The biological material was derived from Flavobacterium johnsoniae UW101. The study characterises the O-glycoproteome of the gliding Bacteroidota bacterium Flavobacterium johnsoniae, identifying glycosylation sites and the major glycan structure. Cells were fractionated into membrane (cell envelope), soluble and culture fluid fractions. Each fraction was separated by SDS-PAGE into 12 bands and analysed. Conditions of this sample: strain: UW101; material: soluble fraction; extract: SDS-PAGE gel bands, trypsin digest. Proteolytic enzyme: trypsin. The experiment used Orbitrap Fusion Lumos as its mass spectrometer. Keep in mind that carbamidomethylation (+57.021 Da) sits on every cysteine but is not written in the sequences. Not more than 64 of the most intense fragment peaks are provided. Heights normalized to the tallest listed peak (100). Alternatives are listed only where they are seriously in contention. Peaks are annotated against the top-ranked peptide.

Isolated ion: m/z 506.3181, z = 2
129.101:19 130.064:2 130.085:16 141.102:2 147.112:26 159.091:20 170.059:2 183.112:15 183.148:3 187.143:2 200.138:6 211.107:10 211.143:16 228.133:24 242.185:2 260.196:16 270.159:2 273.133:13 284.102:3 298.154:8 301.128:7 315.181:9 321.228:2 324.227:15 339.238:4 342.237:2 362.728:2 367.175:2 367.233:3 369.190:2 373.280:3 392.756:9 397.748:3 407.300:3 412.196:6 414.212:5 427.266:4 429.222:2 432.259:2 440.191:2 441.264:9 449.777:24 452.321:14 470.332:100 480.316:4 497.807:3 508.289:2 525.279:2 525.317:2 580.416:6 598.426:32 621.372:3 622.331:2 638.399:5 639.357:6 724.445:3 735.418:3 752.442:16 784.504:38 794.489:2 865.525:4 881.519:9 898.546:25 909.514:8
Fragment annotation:
ion	m/z
y1-H2O	129.101
y1-NH3	130.085
y1	147.112
Imm-W	159.091
int. PL-CO	183.148
a2	200.138
b2-NH3	211.107
int. PL	211.143
b2	228.133
y2-H2O	242.185
y2	260.196
int. NW-CO	273.133
int. NW	301.128
int. WK	315.181
int. PLI	324.227
int. KPL	339.238
y3	373.280
y6++	392.756
b3	414.212
int. NWK	429.222
y7-NH3++	441.264
y7++	449.777
y4-H2O	452.321
y4	470.332
p-NH3++	497.807
b4-NH3	525.279
int. WKPL	525.317
y5	598.426
b5-NH3	622.331
b5	639.357
a6	724.445
b6-NH3	735.418
b6	752.442
y6	784.504
b7	865.525
y7-NH3	881.519
y7	898.546
Candidate sequences:
- INWKPLIK [confident, 99%]
Calculated mass: 1010.6277 Da
Mass error: -6.0 ppm
Explained intensity: 84%
Source protein: prolyl oligopeptidase (Fjoh_5032, A5F9U0)
Observed mass: 1010.622 Da